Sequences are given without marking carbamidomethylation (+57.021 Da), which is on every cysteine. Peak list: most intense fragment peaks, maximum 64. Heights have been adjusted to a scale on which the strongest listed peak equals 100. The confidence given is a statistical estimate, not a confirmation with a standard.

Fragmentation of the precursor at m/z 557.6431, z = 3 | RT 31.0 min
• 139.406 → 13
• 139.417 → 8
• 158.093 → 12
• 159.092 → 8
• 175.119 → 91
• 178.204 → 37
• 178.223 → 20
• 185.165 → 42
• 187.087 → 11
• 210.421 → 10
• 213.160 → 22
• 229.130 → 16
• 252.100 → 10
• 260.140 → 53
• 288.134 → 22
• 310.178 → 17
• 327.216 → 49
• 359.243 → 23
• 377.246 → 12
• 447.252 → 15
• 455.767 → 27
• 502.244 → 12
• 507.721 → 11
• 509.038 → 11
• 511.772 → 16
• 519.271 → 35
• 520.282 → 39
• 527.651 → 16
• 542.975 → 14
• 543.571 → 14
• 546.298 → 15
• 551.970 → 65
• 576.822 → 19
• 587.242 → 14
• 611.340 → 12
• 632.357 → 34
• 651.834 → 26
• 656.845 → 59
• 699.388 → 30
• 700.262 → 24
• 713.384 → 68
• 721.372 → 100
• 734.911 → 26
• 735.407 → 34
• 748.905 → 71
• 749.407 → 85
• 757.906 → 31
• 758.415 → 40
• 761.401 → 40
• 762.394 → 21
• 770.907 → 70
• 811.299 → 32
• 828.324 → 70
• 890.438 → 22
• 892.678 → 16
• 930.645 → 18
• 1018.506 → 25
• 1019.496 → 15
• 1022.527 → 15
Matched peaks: [(175.12, "y1 +R"), (359.24, "y3 +LA"), (519.27, "y4 +C"), (260.14, "y4 2+"), (632.36, "y5 +L"), (761.40, "y6 +E"), (890.44, "y7 +E"), (1018.51, "y8 +Q"), (651.83, "y10 2+ +QR"), (213.16, "b2 +IV"), (327.22, "b5 2+ +RQR"), (455.77, "b7 2+ +QE"), (520.28, "b8 2+ +E"), (576.82, "b9 2+ +L"), (656.85, "b10 2+ +C"), (713.38, "b11 2+ +L"), (748.91, "b12 2+ +A"), (158.09, "y1-NH3"), (229.13, "y2-NH3"), (502.24, "y4-NH3"), (721.37, "y11-NH3 2+"), (770.91, "y12-NH3 2+"), (447.25, "b7-NH3 2+"), (1022.53, "b8-NH3"), (511.77, "b8-NH3 2+"), (185.17, "a2"), (551.97, "p-NH3 3+"), (749.41, "b12 2+ M+1")]
Proposed sequence: IVRQRQEELCLAR (very high, 99%)
Formula: C69H123N25O21S
Theoretical neutral mass: 1669.9046 Da
Explained intensity: 65%
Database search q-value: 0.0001
Measured neutral mass: 1669.907 Da
Residues whose order the peaks leave open: I1-V2, Q4-R5

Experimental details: Taxonomy: Macaca mulatta. The sample: material: depleted plasma; health: cortical injury of primary motor cortex; time: 14 days after injury (before second infusion). Proteolysis was carried out with trypsin. Run on Orbitrap Fusion Lumos, fragmented with HCD.